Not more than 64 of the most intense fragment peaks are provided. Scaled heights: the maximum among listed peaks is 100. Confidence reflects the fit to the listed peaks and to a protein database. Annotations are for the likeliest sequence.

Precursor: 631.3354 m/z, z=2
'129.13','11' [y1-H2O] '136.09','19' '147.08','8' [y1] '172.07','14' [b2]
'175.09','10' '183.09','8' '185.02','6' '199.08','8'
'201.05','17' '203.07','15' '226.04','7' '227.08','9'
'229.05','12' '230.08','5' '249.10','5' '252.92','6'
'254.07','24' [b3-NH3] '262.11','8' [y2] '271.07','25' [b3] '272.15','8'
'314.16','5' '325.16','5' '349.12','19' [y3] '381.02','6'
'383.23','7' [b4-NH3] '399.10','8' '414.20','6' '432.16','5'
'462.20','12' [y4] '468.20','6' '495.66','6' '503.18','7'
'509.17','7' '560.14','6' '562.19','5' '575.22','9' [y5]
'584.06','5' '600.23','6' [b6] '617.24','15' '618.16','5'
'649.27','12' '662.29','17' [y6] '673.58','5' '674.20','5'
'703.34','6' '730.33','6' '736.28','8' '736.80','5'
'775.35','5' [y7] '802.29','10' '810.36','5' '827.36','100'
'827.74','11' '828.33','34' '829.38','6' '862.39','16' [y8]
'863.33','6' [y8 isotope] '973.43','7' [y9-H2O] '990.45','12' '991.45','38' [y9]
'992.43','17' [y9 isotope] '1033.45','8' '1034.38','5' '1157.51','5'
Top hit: NGVESISLLSDK (confidence 99%)
Formula: C53H92N14O21
Monoisotopic mass: 1260.6561 Da
Precursor mass error: +0.1 ppm
Matched intensity: 34%
Species: Trichodesmium erythraeum
Order not shown by the fragments: N1-G2

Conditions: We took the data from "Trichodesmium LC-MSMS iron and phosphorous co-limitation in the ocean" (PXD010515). Material from Trichodesmium erythraeum IMS101 was analysed. Experimental condition: strain: IMS101. Cleavage enzyme: trypsin. Data were collected on Orbitrap Fusion. Fragment m/z values are accurate only to about 0.5.